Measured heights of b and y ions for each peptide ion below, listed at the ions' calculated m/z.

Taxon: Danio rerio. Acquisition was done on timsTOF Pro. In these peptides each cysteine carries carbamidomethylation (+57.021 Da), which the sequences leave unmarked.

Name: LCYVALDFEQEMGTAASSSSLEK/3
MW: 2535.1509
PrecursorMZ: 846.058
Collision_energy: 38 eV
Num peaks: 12
274.122 60 b2
437.185 73 b3
536.254 60 b4
563.304 44 y5
584.779 71 y12^2+
713.330 100 y14^2+
720.375 18 b6
808.405 53 y8
851.385 40 y16^2+
908.899 16 y17^2+
980.490 31 y10
1037.511 16 y11

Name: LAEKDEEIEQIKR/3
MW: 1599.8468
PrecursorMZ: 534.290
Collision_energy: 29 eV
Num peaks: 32
185.128 9 b2
272.682 15 y4^2+
303.214 21 y2
314.171 7 b3
337.203 21 y5^2+
393.745 55 y6^2+
408.193 21 b7^2+
416.298 35 y3
442.266 11 b4
458.267 21 y7^2+
464.735 6 b8^2+
522.788 10 y8^2+
529.256 9 b9^2+
544.357 78 y4
557.293 13 b5
580.301 31 y9^2+
593.285 8 b10^2+
644.349 33 y10^2+
649.827 12 b11^2+
673.399 100 y5
686.336 20 b6
708.870 52 y11^2+
713.875 20 b12^2+
744.389 81 y12^2+
786.483 35 y6
815.378 33 b7
915.526 8 y7
928.462 21 b8
1044.568 3 y8
1057.505 2 b9
1159.595 11 y9
1287.690 2 y10

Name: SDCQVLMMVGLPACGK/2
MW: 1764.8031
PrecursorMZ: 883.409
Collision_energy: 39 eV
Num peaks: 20
204.134 9 y2
363.097 42 b3
364.165 100 y3
435.202 23 y4
491.155 44 b4
532.255 82 y5
590.224 75 b5
645.339 21 y6
702.360 44 y7
703.308 53 b6
801.429 23 y8
834.348 55 b7
932.469 30 y9
965.389 44 b8
1063.510 13 y10
1064.457 35 b9
1121.479 11 b10
1176.594 25 y11
1275.662 22 y12
1403.721 19 y13

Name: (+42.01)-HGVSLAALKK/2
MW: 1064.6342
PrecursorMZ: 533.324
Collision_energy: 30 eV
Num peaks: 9
275.208 58 y2
388.292 46 y3
459.329 49 y4
530.366 51 y5
643.450 25 y6
678.357 20 b7
730.482 50 y7
829.551 22 y8
886.572 100 y9

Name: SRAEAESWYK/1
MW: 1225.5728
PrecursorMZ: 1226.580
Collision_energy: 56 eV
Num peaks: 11
310.176 44 y2
444.220 39 b4
496.255 13 y3
515.257 42 b5
583.287 58 y4
644.300 100 b6
731.332 31 b7
783.367 63 y6
912.410 28 y7
917.411 48 b8
1080.474 41 b9

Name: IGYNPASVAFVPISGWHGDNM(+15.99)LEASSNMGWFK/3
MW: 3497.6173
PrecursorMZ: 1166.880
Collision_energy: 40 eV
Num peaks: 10
448.219 22 b4
480.261 67 y3
616.309 98 b6
703.341 27 b7
873.446 22 b9
1020.515 30 b10
1119.583 55 b11
1190.528 77 y21^2+
1240.062 25 y22^2+
1313.596 100 y23^2+

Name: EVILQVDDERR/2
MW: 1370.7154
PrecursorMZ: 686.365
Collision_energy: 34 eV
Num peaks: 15
229.118 61 b2
331.220 100 y2
342.202 12 b3
455.286 49 b4
460.263 61 y3
575.290 55 y4
583.345 55 b5
682.413 45 b6
690.317 53 y5
789.385 13 y6
797.440 12 b7
917.444 41 y7
1030.528 13 y8
1143.612 72 y9
1197.611 30 b10

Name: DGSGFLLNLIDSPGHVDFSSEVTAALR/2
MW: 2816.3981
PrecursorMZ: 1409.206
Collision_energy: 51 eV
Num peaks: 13
288.203 100 y2
359.240 73 y3
430.277 38 y4
531.325 39 y5
577.262 64 b6
630.393 62 y6
690.346 68 b7
804.389 50 b8
846.468 20 y8
917.473 41 b9
1030.557 48 b10
1080.568 39 y10
1145.584 39 b11